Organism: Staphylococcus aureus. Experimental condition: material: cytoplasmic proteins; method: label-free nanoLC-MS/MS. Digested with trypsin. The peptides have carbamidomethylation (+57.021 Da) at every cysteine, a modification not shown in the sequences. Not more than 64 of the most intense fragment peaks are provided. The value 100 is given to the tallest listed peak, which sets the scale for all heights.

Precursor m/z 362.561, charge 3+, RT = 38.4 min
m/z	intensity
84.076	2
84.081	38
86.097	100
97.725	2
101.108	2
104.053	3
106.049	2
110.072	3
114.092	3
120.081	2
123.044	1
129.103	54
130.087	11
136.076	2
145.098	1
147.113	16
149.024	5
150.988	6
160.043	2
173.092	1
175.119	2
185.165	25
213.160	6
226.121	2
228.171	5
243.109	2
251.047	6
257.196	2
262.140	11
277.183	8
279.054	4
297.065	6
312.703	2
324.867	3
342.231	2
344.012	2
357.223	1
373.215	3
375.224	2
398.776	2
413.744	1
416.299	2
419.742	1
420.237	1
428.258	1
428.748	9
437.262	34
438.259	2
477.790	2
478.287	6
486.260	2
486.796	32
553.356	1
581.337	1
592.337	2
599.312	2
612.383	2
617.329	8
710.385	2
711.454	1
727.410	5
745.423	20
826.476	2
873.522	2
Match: IVKKNQIDK
Est. probability: 0.99
Not ruled out: none close
Chemical formula: C48H88N14O14 | Monoisotopic mass: 1084.6604 Da | Share of listed intensity explained: 81% | Backbone bonds with an ion: 7 of 8 | Measured neutral mass: 1084.661 Da | Residues the ladder does not order: N5-Q6
Annotation: immonium K-NH3 84.081; immonium L/I 86.097; immonium K 101.108; y1-H2O 129.103; y1-NH3 130.087; y1 147.113; a2 185.165; b2 213.160; internal VK 228.171; internal NQ 243.109; internal KK 257.196; y2 262.140; y8³⁺ 324.867; y6²⁺ 373.215; y3 375.224; y7-H2O²⁺ 428.258; y7-NH3²⁺ 428.748; y7²⁺ 437.262; y8-H2O²⁺ 477.790; y8-NH3²⁺ 478.287; y4-NH3 486.260; y8²⁺ 486.796; y5-H2O 599.312; y5 617.329; b6 711.454; y6-H2O 727.410; y6 745.423; y7 873.522